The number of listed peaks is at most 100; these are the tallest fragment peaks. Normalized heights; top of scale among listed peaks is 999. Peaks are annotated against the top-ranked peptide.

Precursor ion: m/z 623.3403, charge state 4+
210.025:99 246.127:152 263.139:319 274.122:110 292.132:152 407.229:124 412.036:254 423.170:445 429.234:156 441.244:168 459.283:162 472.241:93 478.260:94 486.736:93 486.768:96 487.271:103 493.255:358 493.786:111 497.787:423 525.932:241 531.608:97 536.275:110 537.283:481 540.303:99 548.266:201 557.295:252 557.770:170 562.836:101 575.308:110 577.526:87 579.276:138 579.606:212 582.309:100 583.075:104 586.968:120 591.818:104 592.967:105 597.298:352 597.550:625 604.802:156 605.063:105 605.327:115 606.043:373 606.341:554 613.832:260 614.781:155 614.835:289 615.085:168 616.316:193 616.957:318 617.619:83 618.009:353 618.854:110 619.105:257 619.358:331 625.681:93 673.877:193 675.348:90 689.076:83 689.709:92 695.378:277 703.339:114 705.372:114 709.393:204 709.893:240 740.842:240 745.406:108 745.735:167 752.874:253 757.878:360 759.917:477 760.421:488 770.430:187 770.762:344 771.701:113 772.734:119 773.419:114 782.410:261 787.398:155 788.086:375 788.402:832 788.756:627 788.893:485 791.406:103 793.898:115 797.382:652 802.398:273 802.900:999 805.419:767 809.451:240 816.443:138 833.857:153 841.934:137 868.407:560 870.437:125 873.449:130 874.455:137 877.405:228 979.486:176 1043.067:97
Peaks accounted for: y3 +PKY 407.229, y4 +A 478.260, y8++ 459.283, y12++ 673.877, y13++ +A 709.393, y14++ +T 759.917, y15++ +V 809.451, y17+++ +EK 625.681, y20+++ +VME 745.406, y21+++ +Q 788.086, b4 487.271, b5 +E 616.316, b7 +EK 873.449, b8++ +V 486.768, b9++ +T 537.283, b14++ 787.398, b19+++ 695.378, b21+++ +PK 770.430, y11-NH3++ 614.835, y13++ M+1 709.893, y20+++ M+1 745.735, y14++ M+1 760.421, b21+++ M+1 770.762, b7 M+1 874.455
Matches:
1. KQVMEEKVTATNVDIARVAPKY (confident)
Elemental formula: C109H184N30O34S | Calculated mass: 2489.3312 Da | Intensity explained: 23% | Cleavages seen: 12 of 21 | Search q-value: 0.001 | Protein: Proteasome subunit alpha type (CHLRE_17g724350v5, A8J6K9)

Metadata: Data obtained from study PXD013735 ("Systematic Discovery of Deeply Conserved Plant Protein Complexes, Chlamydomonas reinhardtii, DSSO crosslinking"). The sample material stems from Chlamydomonas reinhardtii. Proteolysis: chymotrypsin. Run on Orbitrap Fusion Lumos, fragmented with CID.